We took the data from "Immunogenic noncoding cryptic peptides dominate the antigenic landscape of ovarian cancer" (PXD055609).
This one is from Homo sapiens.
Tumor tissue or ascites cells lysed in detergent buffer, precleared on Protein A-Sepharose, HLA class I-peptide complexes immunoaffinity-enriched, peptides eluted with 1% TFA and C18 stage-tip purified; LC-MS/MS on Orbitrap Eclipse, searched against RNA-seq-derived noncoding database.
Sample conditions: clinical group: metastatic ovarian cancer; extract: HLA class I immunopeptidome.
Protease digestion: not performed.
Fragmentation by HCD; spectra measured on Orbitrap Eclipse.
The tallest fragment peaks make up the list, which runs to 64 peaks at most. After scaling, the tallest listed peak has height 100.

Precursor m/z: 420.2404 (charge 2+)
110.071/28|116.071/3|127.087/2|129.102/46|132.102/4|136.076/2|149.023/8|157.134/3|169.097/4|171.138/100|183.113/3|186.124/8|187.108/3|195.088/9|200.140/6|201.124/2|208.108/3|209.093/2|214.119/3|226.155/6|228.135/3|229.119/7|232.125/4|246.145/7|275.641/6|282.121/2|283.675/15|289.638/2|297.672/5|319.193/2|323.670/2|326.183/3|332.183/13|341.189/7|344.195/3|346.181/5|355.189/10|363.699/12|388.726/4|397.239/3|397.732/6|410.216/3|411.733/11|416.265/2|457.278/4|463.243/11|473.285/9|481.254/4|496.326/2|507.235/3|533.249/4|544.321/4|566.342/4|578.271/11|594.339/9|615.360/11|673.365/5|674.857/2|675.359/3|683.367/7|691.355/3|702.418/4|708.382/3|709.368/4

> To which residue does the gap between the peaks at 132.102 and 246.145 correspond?
Between the peaks lies a gap of 114.043, matching asparagine (N), for which the residue mass is 114.043.

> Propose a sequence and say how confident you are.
{"HGSKALNL": "99%"}

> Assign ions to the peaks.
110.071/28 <immonium H>|116.071/3 <unassigned>|127.087/2 <unassigned>|129.102/46 <unassigned>|132.102/4 <y1>|136.076/2 <unassigned>|149.023/8 <unassigned>|157.134/3 <unassigned>|169.097/4 <unassigned>|171.138/100 <unassigned>|183.113/3 <unassigned>|186.124/8 <unassigned>|187.108/3 <unassigned>|195.088/9 <b2>|200.140/6 <unassigned>|201.124/2 <unassigned>|208.108/3 <unassigned>|209.093/2 <unassigned>|214.119/3 <unassigned>|226.155/6 <unassigned>|228.135/3 <y2-H2O>|229.119/7 <y2-NH3>|232.125/4 <b5-H2O++>|246.145/7 <y2>|275.641/6 <unassigned>|282.121/2 <b3>|283.675/15 <unassigned>|289.638/2 <unassigned>|297.672/5 <b6++>|319.193/2 <unassigned>|323.670/2 <unassigned>|326.183/3 <unassigned>|332.183/13 <unassigned>|341.189/7 <unassigned>|344.195/3 <internal-GSKA>|346.181/5 <b7-NH3++>|355.189/10 <unassigned>|363.699/12 <unassigned>|388.726/4 <unassigned>|397.239/3 <unassigned>|397.732/6 <unassigned>|410.216/3 <b4>|411.733/11 <p-NH3++>|416.265/2 <unassigned>|457.278/4 <unassigned>|463.243/11 <b5-H2O>|473.285/9 <unassigned>|481.254/4 <b5>|496.326/2 <unassigned>|507.235/3 <unassigned>|533.249/4 <unassigned>|544.321/4 <unassigned>|566.342/4 <a6>|578.271/11 <unassigned>|594.339/9 <b6>|615.360/11 <unassigned>|673.365/5 <unassigned>|674.857/2 <unassigned>|675.359/3 <unassigned>|683.367/7 <unassigned>|691.355/3 <b7-NH3>|702.418/4 <y7>|708.382/3 <b7>|709.368/4 <unassigned>

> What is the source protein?
Cytoplasmic FMR1-interacting protein 1 (CYFIP1, Q7L576), residues 889 to 896.